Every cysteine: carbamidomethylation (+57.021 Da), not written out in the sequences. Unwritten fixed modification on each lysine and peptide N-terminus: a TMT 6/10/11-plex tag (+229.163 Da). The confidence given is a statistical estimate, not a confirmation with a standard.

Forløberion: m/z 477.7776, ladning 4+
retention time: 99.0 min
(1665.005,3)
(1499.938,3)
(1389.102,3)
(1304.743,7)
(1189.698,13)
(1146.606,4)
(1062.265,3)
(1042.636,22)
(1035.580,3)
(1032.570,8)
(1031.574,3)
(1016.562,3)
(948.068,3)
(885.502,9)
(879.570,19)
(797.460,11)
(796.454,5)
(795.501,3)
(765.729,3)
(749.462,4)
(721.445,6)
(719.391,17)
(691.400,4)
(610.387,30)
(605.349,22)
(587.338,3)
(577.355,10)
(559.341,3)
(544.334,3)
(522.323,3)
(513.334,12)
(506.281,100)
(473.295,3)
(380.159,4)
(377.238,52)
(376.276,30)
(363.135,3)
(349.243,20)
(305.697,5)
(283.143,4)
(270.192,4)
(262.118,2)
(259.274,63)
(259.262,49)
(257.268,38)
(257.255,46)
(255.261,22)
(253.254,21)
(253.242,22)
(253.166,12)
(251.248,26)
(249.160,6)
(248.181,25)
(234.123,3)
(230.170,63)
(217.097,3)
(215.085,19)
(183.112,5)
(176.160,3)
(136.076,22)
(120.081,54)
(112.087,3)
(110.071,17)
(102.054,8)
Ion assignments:
Imm-E	102.054
Imm-H	110.071
Imm-R-NH3	112.087
Imm-F	120.081
Imm-Y	136.076
intact tag	230.170
NF-CO internal	234.123
NF internal	262.118
IR internal	270.192
y(3)++	305.697
a(1)+	349.243
y(1)+	376.276
b(1)+	377.238
b(2)+	506.281
y(2)+	513.334
a(3)+	577.355
b(3)-H2O+	587.338
b(3)+	605.349
y(3)+	610.387
a(4)+	691.400
b(4)+	719.391
y(4)-NH3+	749.462
y(5)+	879.570
y(6)+	1042.636
y(7)+	1189.698
Potential peptides:
1) FEVNFYIRPHK: very high
Mods: only the fixed ones | Explained intensity: 54% | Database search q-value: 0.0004 | Source protein: Uncharacterized protein (MGAL_10B022346, A0A8B6ETT5) | Organism: Mytilus galloprovincialis | Observed mass: 1907.081 Da

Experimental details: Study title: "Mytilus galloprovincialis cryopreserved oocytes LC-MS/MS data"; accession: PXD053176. The sample originates from Mytilus galloprovincialis. Sample details: material: oocytes; multiplexed conditions: seawater control, DMSO 1.5 M, ethylene glycol 1.5 M, each cryoprotectant with flash freezing or monitored slow freezing; fraction: 8. Digestion enzyme: trypsin. The mass spectrometer used for acquisition was LTQ Orbitrap Elite.